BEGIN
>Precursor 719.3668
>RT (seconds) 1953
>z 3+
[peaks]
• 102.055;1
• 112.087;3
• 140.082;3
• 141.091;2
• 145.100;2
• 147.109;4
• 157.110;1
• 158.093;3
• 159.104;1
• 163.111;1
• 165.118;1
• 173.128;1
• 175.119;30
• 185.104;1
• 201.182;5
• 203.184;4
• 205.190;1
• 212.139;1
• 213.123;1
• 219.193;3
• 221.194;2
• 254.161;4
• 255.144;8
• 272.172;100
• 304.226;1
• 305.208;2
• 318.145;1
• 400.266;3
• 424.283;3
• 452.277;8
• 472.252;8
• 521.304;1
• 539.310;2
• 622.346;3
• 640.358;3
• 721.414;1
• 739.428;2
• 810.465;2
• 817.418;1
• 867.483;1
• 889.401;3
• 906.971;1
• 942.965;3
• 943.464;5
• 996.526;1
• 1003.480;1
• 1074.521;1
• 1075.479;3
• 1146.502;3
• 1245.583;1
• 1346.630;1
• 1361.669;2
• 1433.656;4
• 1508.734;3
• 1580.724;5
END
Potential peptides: {"[iTRAQ8plex]-FSTVAGESGSADTVRDPR": "99%"}
PTMs: an iTRAQ 8-plex tag on the N-terminus | Molecular formula: C83[13C]7H146N27[15N]O33 | Mass error: -1.2 ppm | Residues the ladder does not order: S8-D16
Fragment assignments: 272.172 [y2], 175.119 [y1], 255.144 [y2-NH3], 452.277 [b1], 472.252 [int. DTVR], 943.464 [b16++ isotope], 254.161 [y2-H2O], 640.358 [b3], 424.283 [a1], 622.346 [b3-H2O], 158.093 [y1-NH3], 112.087 [Imm-R-NH3], 942.965 [b16++], 739.428 [b4], 539.310 [b2], 810.465 [b5], 521.304 [b2-H2O], 1346.630 [y13], 996.526 [b7], 721.414 [b4-H2O], 867.483 [b6], 102.055 [Imm-E]

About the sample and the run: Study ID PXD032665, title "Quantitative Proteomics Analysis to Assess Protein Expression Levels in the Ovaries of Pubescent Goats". The sample under study is from Capra hircus. The sample: strain: Anhui white goat; material: ovary; itraq mix: prepubertal and pubertal ovaries. Proteins were digested with trypsin. Spectra were acquired on Q Exactive HF.